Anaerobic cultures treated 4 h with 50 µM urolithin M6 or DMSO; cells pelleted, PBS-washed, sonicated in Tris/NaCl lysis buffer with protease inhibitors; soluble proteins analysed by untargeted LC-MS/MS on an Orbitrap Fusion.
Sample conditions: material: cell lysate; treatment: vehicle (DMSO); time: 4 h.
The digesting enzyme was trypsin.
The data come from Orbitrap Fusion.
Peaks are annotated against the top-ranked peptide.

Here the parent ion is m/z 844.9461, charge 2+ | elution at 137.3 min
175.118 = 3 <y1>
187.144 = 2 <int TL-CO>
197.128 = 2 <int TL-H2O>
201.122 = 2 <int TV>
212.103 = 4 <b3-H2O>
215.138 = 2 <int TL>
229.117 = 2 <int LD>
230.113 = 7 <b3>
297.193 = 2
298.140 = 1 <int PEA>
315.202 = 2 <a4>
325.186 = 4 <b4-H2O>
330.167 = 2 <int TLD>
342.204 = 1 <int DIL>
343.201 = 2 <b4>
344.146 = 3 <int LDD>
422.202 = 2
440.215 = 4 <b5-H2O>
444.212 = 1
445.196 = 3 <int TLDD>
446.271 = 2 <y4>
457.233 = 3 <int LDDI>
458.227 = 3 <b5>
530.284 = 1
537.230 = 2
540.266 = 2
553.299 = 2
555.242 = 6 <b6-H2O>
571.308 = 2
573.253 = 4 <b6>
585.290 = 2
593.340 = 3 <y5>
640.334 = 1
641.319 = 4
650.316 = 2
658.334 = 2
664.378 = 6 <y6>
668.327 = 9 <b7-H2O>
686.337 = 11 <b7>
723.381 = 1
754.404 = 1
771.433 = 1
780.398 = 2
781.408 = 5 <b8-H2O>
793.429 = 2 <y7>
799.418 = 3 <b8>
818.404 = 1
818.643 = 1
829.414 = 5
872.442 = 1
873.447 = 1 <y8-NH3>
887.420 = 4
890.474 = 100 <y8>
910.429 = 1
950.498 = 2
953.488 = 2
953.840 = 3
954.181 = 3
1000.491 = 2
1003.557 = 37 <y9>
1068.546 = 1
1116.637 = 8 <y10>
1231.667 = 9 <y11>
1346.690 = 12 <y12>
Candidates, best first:
- GATLDDILPEAFATVR (confident)
Molecular formula: C75H121N19O25; Monoisotopic mass: 1687.8781 Da; Cleavages seen: 11 of 15; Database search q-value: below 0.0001; Precursor neutral mass: 1687.878 Da